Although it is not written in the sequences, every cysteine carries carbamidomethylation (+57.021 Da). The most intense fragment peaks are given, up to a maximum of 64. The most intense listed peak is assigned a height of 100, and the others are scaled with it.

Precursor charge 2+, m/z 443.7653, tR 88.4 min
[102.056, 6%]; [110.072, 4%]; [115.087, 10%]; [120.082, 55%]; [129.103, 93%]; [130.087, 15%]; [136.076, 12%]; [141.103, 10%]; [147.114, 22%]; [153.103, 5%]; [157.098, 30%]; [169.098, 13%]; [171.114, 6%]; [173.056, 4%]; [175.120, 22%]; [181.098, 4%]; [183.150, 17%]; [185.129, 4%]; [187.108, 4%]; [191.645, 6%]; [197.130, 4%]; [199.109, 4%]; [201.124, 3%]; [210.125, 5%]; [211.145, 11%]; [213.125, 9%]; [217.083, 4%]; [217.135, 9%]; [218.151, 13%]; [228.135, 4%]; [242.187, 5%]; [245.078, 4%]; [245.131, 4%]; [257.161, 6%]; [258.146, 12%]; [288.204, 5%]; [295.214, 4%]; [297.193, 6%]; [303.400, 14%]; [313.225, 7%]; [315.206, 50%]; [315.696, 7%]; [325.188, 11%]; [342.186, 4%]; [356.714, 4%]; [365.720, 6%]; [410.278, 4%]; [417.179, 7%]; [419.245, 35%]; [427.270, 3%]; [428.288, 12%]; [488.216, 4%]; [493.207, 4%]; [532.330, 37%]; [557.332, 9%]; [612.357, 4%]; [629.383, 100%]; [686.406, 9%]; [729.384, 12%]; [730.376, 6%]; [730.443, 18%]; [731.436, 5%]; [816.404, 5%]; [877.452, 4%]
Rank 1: GVTPIMLR
Confidence in the match: confident, 99%
Also possible: none
Mods: none
Chemical formula: C39H71N11O10S
Calculated mass: 885.5106 Da
Bond coverage: 6 of 7
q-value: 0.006
Protein: Congested-like trachea protein (colt, Q9VQG4)
Taxon: Drosophila melanogaster
Stretches of unproven order: G1-V2
What each peak is: y5 at 629.383, a2 at 129.103, y4 at 532.330, y3 at 419.245, b2 at 157.098, y1 at 175.120, internal PI-28 at 183.150, b3 at 258.146, internal PI at 211.145, internal TP-28 at 171.114, y6^2 at 365.720, y2 at 288.204, y6-18^2 at 356.714, internal PIM at 342.186, internal IM at 245.131, internal TP at 199.109, y5-17 at 612.357, internal TP-18 at 181.098, internal VT at 201.124

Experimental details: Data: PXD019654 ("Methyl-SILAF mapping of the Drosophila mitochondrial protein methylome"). The biological material was derived from Drosophila melanogaster. Enzymatic digestion was performed using trypsin. The fragments were produced by HCD.